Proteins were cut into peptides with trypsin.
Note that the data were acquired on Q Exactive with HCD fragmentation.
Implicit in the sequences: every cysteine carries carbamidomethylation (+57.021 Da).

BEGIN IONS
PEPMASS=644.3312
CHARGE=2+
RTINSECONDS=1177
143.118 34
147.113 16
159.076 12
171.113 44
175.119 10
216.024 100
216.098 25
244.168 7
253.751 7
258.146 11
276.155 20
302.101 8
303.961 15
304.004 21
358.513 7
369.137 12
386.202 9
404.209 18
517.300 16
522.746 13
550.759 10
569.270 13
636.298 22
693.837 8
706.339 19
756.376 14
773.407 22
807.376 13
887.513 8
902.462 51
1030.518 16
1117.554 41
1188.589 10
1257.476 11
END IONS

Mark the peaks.
y1: 147.113
y2: 276.155
y3: 404.209
y4: 517.300
y6: 773.407
y7: 902.462
y8: 1030.518
y9: 1117.554
y10: 1188.589
b2: 171.113
b3: 258.146
b4: 386.202
y6-NH3: 756.376
y9-NH3 2+: 550.759
a2: 143.118
int AS: 159.076
int SQ: 216.098

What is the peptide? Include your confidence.
#1 VASQEQQLQEK | 99%

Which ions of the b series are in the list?
b2, b3 and b4.

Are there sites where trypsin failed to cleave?
There are none.